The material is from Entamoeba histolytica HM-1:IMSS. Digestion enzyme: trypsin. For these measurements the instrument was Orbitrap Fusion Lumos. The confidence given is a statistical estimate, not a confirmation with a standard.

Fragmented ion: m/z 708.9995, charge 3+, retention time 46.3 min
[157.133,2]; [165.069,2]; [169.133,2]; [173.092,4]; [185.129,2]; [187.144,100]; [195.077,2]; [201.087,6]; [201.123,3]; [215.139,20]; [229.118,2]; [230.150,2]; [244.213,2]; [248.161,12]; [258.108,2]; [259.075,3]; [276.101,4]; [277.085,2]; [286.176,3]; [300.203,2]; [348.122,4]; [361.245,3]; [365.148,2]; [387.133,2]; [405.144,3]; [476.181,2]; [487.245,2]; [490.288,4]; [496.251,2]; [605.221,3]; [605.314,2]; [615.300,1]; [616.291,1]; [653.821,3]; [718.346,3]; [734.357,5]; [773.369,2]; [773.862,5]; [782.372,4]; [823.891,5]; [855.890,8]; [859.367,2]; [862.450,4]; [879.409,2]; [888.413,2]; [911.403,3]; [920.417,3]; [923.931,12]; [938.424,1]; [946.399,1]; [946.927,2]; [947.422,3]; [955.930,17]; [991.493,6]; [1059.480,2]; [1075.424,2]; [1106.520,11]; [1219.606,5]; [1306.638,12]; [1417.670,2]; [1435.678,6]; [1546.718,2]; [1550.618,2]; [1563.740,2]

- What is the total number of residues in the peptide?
  Residue count: 18.

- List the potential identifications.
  {"TIAEM[Oxidation]QESIDEKEDEITK": "99%"}

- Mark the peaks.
  IA-CO internal (157.133), AE-CO internal (173.092), IA internal (185.129), a2 (187.144), AE internal (201.087), SI internal (201.123), b2 (215.139), ID internal (229.118), y2-H2O (230.150), y2 (248.161), QE internal (258.108), EM[Oxidation]-H2O internal (259.075), M[Oxidation]Q internal (276.101), EM[Oxidation] internal (277.085), b3 (286.176), AEM[Oxidation] internal (348.122), y3 (361.245), EM[Oxidation]Q-H2O internal (387.133), EM[Oxidation]Q internal (405.144), AEM[Oxidation]Q internal (476.181), y8-H2O^2+ (487.245), y4 (490.288), y8^2+ (496.251), y5 (605.314), y11^2+ (653.821), y12^2+ (718.346), y6 (734.357), y13-H2O^2+ (773.369), y13-NH3^2+ (773.862), y13^2+ (782.372), y14-CH4SO^2+ (823.891), y14^2+ (855.890), y7 (862.450), y15-CH4SO^2+ (888.413), y15-H2O^2+ (911.403), y15^2+ (920.417), y16-CH4SO^2+ (923.931), y16-H2O^2+ (946.927), y16-NH3^2+ (947.422), y16^2+ (955.930), y8 (991.493), y9 (1106.520), y10 (1219.606), y11 (1306.638), y12-H2O (1417.670), y12 (1435.678), y13-NH3 (1546.718), y13 (1563.740)

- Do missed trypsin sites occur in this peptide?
  1 skipped, after K12.

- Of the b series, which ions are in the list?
  b2 and b3.